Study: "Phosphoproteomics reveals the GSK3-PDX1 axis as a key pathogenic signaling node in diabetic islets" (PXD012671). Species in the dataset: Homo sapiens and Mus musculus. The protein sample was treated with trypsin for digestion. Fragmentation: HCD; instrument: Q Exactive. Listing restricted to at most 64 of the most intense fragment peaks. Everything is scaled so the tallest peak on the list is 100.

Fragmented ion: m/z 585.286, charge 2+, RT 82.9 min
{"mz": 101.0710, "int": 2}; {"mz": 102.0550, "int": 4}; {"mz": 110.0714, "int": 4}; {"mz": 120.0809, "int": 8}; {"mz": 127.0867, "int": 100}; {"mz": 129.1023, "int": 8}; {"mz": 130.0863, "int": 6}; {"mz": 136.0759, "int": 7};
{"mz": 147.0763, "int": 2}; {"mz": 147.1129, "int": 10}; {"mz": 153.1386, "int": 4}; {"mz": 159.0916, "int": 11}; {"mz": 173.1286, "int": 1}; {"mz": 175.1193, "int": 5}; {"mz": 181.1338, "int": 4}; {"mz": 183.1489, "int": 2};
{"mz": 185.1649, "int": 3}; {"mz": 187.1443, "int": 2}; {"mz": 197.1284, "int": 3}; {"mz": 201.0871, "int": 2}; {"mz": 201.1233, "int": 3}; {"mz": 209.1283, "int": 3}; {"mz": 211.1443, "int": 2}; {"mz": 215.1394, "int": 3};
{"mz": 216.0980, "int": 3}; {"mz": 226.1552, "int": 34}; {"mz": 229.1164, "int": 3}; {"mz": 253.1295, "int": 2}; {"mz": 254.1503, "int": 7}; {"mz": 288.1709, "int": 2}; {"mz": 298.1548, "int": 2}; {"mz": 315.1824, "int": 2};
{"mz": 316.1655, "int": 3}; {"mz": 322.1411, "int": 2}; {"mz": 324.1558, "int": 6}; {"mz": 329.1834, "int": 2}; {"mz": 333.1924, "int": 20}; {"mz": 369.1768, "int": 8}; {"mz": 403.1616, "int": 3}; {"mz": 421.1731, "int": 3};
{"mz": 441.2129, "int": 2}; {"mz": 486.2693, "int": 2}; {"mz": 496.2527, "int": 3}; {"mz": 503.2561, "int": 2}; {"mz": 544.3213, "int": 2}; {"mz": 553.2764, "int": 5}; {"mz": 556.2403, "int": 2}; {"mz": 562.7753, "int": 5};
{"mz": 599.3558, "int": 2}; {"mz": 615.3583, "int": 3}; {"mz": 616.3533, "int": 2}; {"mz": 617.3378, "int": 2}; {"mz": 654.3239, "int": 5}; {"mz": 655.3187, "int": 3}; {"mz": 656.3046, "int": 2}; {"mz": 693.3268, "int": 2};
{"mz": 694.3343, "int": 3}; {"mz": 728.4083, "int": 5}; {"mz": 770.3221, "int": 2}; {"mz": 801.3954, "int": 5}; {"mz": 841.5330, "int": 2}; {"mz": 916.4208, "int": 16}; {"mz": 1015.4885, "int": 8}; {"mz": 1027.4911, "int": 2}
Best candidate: [+57.0215]-PVDFTGYWK, 90%
Mods: carbamidomethylation on the N-terminus
Theoretical neutral mass: 1168.5553 Da
Share of listed intensity explained: 72%
Backbone bonds with an ion: 8 of 8
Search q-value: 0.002
Stretches of unproven order: none
What each peak is:
ion	m/z
y1	147.1129
y2	333.1924
y3	496.2527
y4	553.2764
y5	654.3239
y6	801.3954
y7	916.4208
y8	1015.4885
b2	254.1503
b3	369.1768
y1-H2O	129.1023
y1-NH3	130.0863
y2-H2O	315.1824
y2-NH3	316.1655
b6-H2O	656.3046
a1	127.0867
a2	226.1552
TGY internal	322.1411
DFTG internal	421.1731
immonium F	120.0809
immonium Y	136.0759
immonium W	159.0916